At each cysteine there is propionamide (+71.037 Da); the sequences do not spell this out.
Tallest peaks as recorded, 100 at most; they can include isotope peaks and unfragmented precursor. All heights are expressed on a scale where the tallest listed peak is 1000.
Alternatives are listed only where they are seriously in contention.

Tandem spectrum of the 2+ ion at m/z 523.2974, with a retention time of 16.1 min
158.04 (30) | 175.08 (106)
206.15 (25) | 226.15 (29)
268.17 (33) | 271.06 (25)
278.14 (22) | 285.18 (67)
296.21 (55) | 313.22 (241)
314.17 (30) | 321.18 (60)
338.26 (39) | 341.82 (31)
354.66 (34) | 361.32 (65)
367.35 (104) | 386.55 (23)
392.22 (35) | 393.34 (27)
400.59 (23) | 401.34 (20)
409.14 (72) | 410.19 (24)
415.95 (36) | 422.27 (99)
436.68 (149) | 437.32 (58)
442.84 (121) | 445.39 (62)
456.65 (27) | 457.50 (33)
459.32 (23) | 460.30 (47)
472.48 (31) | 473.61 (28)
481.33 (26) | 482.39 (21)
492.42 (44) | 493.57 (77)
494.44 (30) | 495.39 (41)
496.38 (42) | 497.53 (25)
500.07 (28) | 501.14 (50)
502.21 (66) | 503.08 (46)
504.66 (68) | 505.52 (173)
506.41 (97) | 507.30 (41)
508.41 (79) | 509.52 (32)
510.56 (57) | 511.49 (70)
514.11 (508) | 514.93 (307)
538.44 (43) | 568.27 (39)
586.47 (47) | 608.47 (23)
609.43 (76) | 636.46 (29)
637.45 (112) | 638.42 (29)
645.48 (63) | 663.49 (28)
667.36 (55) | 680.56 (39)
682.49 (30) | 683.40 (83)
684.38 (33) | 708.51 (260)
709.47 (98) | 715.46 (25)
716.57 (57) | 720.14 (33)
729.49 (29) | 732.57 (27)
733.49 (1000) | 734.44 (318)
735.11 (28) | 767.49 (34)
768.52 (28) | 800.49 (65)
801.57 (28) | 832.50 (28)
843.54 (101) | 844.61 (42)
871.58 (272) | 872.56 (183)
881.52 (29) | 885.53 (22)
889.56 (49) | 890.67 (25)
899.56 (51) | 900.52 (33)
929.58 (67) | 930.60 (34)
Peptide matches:
- VGRPQVAYR - 99%
Elemental formula: C46H76N16O12
Calculated monoisotopic mass: 1044.5829 Da
Error: -2.5 ppm
Backbone bonds with an ion: 7 of 8
Neutral mass: 1044.580 Da
Ions assigned: y1 +R = 175.08 | y2 +Y = 338.26 | y4 +VA = 508.41 | y5 +Q = 636.46 | y6 +P = 733.49 | y6++ = 367.35 | y7 +R = 889.56 | b3 +VGR = 313.22 | b5 +PQ = 538.44 | b6 +V = 637.45 | b7 +A = 708.51 | b8 +Y = 871.58 | y2-NH3 = 321.18 | y8-NH3 = 929.58 | b3-NH3 = 296.21 | a8 = 843.54 | precursor-H2O++ = 514.11 | y4 isotope = 509.52 | b6 isotope = 638.42 | b7 isotope = 709.47 | y6 isotope = 734.44 | y7 isotope = 890.67 | y8-NH3 isotope = 930.60

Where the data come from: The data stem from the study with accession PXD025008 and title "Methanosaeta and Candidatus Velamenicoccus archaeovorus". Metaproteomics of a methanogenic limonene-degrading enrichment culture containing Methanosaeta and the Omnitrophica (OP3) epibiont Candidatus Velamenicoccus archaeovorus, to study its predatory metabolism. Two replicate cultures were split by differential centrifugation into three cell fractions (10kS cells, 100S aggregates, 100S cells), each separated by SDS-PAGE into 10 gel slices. The sample: run type: fraction series; organism: Methanosaeta and Candidatus Velamenicoccus archaeovorus (enrichment culture); material: cells; medium: methanogenic medium with limonene as carbon source; extract: 10 000 S pellet (10kS cells); fraction: gel slice 04. Proteolysis was carried out with trypsin. Instrument: LTQ Orbitrap Velos (fragmentation by CID). Low-resolution MS/MS; allow 0.5 m/z on fragment masses.